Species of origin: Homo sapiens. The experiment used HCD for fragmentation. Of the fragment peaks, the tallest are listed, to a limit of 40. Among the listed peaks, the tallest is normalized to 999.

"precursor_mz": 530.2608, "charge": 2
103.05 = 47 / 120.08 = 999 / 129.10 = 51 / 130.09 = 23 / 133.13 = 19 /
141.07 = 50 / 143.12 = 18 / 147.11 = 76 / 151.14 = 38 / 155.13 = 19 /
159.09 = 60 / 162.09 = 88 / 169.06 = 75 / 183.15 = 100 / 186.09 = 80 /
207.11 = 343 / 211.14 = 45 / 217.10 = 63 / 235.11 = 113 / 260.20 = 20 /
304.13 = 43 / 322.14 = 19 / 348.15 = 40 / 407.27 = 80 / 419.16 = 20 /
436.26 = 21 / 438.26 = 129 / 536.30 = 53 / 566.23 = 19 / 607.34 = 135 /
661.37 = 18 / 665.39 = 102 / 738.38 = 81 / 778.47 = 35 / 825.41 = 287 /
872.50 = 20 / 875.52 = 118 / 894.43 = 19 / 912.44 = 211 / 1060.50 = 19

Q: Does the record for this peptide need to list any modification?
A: No.

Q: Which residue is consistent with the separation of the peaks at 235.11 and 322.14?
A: Peak-to-peak difference 87.03; matches serine (S), residue mass 87.03.

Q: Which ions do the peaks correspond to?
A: 147.11 [y1 +K] | 260.20 [y2 +L] | 407.27 [y3 +F] | 536.30 [y4 +E] | 607.34 [y5 +A] | 738.38 [y6 +M] | 825.41 [y7 +S] | 912.44 [y8 +S] | 235.11 [b2 +FS] | 322.14 [b3 +S] | 129.10 [y1-18] | 130.09 [y1-17] | 894.43 [y8-18] | 217.10 [b2-18] | 304.13 [b3-18] | 207.11 [a2] | 348.15 [int(AEF)] | 419.16 [int(SMAE)] | 120.08 [immonium F]

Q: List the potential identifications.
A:
1) FSSMAEFLK (secure)

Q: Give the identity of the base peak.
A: The ion at m/z 120.08 is immonium F, corresponding to the immonium ion of phenylalanine.